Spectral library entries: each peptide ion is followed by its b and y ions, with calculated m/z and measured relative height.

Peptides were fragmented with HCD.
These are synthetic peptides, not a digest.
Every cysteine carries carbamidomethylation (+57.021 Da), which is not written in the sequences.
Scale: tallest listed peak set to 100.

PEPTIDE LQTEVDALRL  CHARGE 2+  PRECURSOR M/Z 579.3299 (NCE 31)
242.150 27 b2
288.203 3 y2
343.198 3 b3
401.287 3 y3
472.324 15 y4
513.783 12 b9++
587.351 20 y5
686.420 22 y6
815.462 22 y7
916.510 100 y8
1026.558 1 b9
1044.568 2 y9

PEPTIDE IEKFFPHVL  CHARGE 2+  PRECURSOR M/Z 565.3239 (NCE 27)
132.102 8 y1
231.170 19 y2
243.134 50 b2
368.229 23 y3
371.229 7 b3
444.261 71 y7++
450.242 100 b7++
465.282 77 y4
499.777 72 b8++
508.782 46 y8++
518.297 19 b4
612.350 28 y5
665.366 16 b5
759.419 52 y6
762.419 6 b6
887.514 80 y7
899.477 30 b7
998.546 10 b8
1016.556 26 y8

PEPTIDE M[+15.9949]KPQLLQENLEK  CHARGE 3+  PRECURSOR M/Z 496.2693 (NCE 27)
147.113 7 y1
251.128 3 b4++
276.138 3 b2
276.155 4 y2
307.670 22 b5++
364.212 5 b6++
380.695 7 y6++
389.239 5 y3
428.241 4 b7++
437.237 8 y7++
501.249 27 b4
503.282 12 y4
606.335 8 y10++
614.333 84 b5
632.325 44 y5
670.383 3 y11++
727.417 10 b6
760.384 100 y6
855.476 2 b7
873.468 26 y7
986.552 3 y8

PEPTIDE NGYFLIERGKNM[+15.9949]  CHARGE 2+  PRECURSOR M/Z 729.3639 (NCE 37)
166.053 11 y1
172.072 52 b2
280.096 10 y2
335.135 100 b3
408.191 1 y3
432.224 3 y7++
482.203 9 b4
488.766 4 y8++
562.300 5 y9++
595.287 3 b5
621.314 7 y5
643.832 1 y10++
646.841 2 b11++
672.342 1 y11++
750.356 19 y6
863.440 32 y7
976.524 28 y8
993.515 2 b8
1050.537 2 b9
1123.593 19 y9
1178.632 8 b10
1292.675 1 b11

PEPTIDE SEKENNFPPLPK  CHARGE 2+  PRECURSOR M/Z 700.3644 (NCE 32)
147.113 16 y1
217.082 5 b2
244.166 100 y2
345.177 2 b3
357.250 5 y3
454.302 7 y4
474.219 13 b4
551.355 58 y5
592.327 14 y10++
698.424 6 y6
702.305 5 b6
812.466 5 y7
849.374 14 b7
926.509 13 y8
1055.552 18 y9
1156.563 15 b10
1183.647 5 y10